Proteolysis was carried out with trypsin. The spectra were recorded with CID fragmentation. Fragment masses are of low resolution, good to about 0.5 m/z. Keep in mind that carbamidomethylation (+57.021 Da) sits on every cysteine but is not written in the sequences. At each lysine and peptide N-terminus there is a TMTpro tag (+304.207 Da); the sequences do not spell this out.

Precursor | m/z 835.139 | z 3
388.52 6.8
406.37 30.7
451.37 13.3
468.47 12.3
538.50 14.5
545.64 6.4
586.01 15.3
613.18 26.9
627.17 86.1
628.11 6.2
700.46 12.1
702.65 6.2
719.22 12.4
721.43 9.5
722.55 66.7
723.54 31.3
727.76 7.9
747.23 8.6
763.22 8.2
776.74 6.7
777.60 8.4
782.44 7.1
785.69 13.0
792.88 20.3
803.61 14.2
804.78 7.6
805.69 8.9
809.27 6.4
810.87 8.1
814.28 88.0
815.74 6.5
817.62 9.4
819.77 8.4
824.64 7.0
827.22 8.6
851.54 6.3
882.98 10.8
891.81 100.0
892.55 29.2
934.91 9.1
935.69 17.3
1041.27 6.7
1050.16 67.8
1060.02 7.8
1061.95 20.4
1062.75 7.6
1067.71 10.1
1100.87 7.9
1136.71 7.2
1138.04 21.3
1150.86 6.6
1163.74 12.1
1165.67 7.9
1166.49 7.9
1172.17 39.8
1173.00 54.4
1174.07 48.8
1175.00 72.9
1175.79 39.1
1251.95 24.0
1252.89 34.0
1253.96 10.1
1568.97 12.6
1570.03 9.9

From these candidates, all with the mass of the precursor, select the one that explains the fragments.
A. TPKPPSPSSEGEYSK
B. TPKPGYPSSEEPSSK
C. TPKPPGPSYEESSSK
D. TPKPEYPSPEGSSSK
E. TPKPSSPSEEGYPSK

B, that is, TPKPGYPSSEEPSSK.

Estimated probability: 99%
Assignments: 406.37: b1 | 451.37: y1 | 468.47: b3++ | 538.50: y2 | 545.64: b5++ | 627.17: b6++ | 700.46: y14+++ | 719.22: b8++ | 722.55: y4 | 723.54: y4 isotope | 827.22: b10++ | 851.54: y5 | 891.81: b11++ | 935.69: b3 | 1067.71: y7 | 1136.71: y8-H2O | 1252.89: b6 | 1253.96: b6 isotope | 1568.97: y12 | 1570.03: y12 isotope